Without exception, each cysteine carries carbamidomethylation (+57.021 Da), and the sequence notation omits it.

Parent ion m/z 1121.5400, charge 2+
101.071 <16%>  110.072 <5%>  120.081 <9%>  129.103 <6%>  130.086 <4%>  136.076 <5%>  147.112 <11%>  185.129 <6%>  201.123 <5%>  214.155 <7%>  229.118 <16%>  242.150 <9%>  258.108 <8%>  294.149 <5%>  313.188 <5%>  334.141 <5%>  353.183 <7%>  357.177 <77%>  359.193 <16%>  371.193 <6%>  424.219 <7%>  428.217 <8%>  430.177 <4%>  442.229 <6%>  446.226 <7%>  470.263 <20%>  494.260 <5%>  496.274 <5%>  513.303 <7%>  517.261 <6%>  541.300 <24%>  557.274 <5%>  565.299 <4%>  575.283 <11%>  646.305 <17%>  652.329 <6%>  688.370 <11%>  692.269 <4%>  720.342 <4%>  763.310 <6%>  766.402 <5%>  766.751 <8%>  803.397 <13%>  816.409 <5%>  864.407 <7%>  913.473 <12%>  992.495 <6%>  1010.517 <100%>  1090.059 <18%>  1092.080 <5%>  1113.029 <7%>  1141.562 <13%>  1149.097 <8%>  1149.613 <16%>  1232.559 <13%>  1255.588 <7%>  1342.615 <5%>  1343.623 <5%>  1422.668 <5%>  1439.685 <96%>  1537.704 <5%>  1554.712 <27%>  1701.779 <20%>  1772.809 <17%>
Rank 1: VEQIAFDPSNMPPGIEASPDK [99%]
Formula: C98H152N24O34S; Monoisotopic mass: 2241.0623 Da; Precursor error: +1.4 ppm; Matched intensity: 85%; Bond coverage: 17 of 20; Source protein: Catalase (CAT, P04040); Protein positions: 329-349; Measured neutral mass: 2241.065 Da; Residues the ladder does not order: V1-E2, G14-I15, P19-D20
Peak assignments:
- 1010.517: y_10
- 1439.685: y_14
- 357.177: b_3
- 1554.712: y_15
- 541.300: b_5
- 470.263: b_4
- 1701.779: y_16
- 1772.809: y_17
- 646.305: y_6
- 359.193: y_3
- 101.071: imm Q
- 229.118: b_2
- 1141.562: y_11
- 1232.559: b_11
- 803.397: b_7
- 913.473: y_9
- 688.370: b_6
- 147.112: y_1
- 242.150: int QI
- 120.081: imm F
- 258.108: int EQ
- 428.217: y_4-H2O
- 353.183: int EQI-H2O
- 446.226: y_4
- 1255.588: y_12
- 513.303: a_5
- 1113.029: precursor-NH3++
- 214.155: int QI-CO
- 371.193: int EQI
- 992.495: y_10-H2O
- 185.129: int IA
- 517.261: y_5
- 442.229: int EQIA
- 129.103: y_1-H2O
- 1422.668: y_14-NH3
- 201.123: a_2
- 1343.623: y_13 13C
- 313.188: int QIA
- 816.409: y_8
- 1537.704: y_15-NH3
- 494.260: int PPGIE
- 334.141: int AFD
- 1342.615: y_13
- 565.299: int PPGIEA
- 130.086: y_1-NH3
- 430.177: int PSNM
- 720.342: y_14++

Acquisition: The sample is from Homo sapiens. Conditions of this sample: method: Q Exactive, LC-MS/MS. MS2 fragmentation method: HCD.